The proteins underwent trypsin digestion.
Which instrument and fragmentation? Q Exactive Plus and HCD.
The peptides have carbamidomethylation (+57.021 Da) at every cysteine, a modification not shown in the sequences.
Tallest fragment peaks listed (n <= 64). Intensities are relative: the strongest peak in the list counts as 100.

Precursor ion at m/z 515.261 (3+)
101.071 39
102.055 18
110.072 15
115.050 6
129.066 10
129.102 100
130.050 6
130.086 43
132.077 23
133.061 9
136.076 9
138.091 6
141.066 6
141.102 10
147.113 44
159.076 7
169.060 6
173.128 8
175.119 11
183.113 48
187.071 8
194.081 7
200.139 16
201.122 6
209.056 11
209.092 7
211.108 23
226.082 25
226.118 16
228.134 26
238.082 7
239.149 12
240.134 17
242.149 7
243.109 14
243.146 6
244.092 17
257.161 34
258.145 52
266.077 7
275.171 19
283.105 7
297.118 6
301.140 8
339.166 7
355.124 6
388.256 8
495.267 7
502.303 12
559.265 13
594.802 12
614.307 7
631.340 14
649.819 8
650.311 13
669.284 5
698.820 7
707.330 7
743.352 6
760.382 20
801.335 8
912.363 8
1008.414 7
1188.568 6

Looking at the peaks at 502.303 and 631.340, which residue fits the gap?
The difference is 129.037, which corresponds to glutamate (E), residue mass 129.043.

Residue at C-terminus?
The residue is lysine (K).

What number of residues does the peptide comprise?
A total of 13 residues.

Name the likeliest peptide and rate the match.
LNQGENKEENIQK - 0.99

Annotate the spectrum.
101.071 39 imm Q
102.055 18 imm E
110.072 15 unassigned
115.050 6 unassigned
129.066 10 unassigned
129.102 100 y1-H2O
130.050 6 unassigned
130.086 43 y1-NH3
132.077 23 unassigned
133.061 9 unassigned
136.076 9 unassigned
138.091 6 y2++
141.066 6 unassigned
141.102 10 unassigned
147.113 44 y1
159.076 7 unassigned
169.060 6 unassigned
173.128 8 unassigned
175.119 11 unassigned
183.113 48 unassigned
187.071 8 unassigned
194.081 7 unassigned
200.139 16 a2
201.122 6 unassigned
209.056 11 unassigned
209.092 7 unassigned
211.108 23 b2-NH3
226.082 25 unassigned
226.118 16 unassigned
228.134 26 b2
238.082 7 unassigned
239.149 12 unassigned
240.134 17 unassigned
242.149 7 unassigned
243.109 14 unassigned
243.146 6 unassigned
244.092 17 unassigned
257.161 34 y2-H2O
258.145 52 y2-NH3
266.077 7 unassigned
275.171 19 y2
283.105 7 unassigned
297.118 6 unassigned
301.140 8 unassigned
339.166 7 b3-NH3
355.124 6 unassigned
388.256 8 y3
495.267 7 unassigned
502.303 12 y4
559.265 13 unassigned
594.802 12 y10++
614.307 7 y5-NH3
631.340 14 y5
649.819 8 y11-H2O++
650.311 13 y11-NH3++
669.284 5 unassigned
698.820 7 unassigned
707.330 7 y12-NH3++
743.352 6 y6-NH3
760.382 20 y6
801.335 8 unassigned
912.363 8 unassigned
1008.414 7 unassigned
1188.568 6 unassigned

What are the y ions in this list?
y1, y2, y3, y4, y5, y6 and y10.

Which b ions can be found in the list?
b2.

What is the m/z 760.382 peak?
The ion observed at m/z 760.382 is y6. It represents the last 6 residues (EENIQK), charge 1+.